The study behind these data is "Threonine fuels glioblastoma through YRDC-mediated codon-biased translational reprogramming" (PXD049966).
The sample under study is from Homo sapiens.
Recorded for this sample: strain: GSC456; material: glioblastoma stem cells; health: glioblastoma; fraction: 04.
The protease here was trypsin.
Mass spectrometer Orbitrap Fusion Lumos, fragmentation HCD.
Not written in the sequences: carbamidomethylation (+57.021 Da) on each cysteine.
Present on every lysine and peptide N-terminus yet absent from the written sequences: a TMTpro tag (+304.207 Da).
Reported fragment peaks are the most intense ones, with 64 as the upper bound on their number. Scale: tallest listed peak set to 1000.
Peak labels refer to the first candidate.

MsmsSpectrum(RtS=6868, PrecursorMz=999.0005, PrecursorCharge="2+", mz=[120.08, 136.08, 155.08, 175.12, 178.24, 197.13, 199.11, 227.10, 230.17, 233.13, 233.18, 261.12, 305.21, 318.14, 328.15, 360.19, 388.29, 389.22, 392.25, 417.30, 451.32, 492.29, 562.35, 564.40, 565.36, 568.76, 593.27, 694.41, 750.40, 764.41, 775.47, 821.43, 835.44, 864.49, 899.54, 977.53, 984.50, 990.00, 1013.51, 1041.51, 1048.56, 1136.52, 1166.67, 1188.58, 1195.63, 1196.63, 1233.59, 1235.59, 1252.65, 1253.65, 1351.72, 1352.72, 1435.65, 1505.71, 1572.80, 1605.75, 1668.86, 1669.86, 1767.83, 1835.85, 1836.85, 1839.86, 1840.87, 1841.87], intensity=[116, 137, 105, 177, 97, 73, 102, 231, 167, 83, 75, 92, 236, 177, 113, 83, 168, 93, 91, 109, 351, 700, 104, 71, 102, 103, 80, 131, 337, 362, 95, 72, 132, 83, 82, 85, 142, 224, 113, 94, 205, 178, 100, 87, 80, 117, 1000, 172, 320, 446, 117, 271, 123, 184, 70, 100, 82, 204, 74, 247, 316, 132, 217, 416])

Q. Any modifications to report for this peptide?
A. None to report.

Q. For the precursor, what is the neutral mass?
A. Applying (m/z − 1.00728) × 2 yields 1995.986 Da.

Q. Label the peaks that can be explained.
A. 175.12 [y1 +R] | 492.29 [y4 +LFG] | 1013.51 [y9] | 1233.59 [y11 +GY] | 1435.65 [y13 +SD] | 1605.75 [y15 +GL] | 392.25 [b1 +S] | 562.35 [b3 +GL] | 764.41 [b5 +SD] | 821.43 [b6 +G] | 984.50 [b7 +Y] | 1041.51 [b8 +G] | 1188.58 [b9 +F] | 1505.71 [b12 +TTD] | 990.00 [p-H2O²⁺] | 120.08 [F immonium] | 136.08 [Y immonium] | 305.21 [intact tag]

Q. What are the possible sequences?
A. SGLSDGYGFTTDLFGR
Confidence: 0.99

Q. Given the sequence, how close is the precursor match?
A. The expected m/z is 999.0004, making the error +0.1 ppm.